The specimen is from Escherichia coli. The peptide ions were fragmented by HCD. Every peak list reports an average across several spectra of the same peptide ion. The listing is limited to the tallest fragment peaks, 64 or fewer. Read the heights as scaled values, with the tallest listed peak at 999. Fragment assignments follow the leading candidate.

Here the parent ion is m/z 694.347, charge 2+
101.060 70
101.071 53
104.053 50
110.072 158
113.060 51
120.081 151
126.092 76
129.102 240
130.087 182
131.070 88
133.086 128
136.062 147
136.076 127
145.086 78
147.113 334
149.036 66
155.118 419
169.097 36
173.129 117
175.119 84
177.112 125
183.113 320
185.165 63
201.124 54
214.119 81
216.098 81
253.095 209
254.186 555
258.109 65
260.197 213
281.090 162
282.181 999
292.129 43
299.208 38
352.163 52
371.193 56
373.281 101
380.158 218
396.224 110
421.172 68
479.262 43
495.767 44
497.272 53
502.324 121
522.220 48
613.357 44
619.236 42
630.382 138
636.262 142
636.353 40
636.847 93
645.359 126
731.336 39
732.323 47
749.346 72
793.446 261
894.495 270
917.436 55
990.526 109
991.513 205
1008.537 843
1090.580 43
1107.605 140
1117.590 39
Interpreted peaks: 147.11 y1 +K; 260.20 y2 +L; 373.28 y3 +I; 502.32 y4 +E; 630.38 y5 +Q; 793.45 y6 +Y; 894.50 y7 +T; 1008.54 y8 +N; 1107.61 y9 +V; 281.09 b2 +S(+79.97)L; 380.16 b3 +V; 129.10 y1-H2O; 130.09 y1-NH3; 613.36 y5-NH3; 990.53 y8-H2O; 991.51 y8-NH3; 495.77 y8-H2O++; 1090.58 y9-NH3; 183.11 b2-H3PO4; 282.18 b3-H3PO4; 396.22 b4-H3PO4; 497.27 b5-H3PO4; 917.44 b8-H3PO4; 253.10 a2; 352.16 a3; 645.36 precursor-H3PO4++; 214.12 int(VN); 216.10 int(NT); 258.11 int(QE); 292.13 int(YQ); 371.19 int(QEI); 421.17 int(YQE); 522.22 int(TYQE); 101.07 Q immonium; 136.08 Y immonium
Sequences that fit:
* S(+79.97)LVNTYQEILK [0.99]
Modified residues: phosphorylation on S1
Chemical formula: C59H99N14O22P
Monoisotopic mass: 1386.6796 Da
Protein match: Cytosol non-specific dipeptidase (pepD, P15288)
Location: 278-288
Taxon: Escherichia coli
Residues whose order the peaks leave open: S1-L2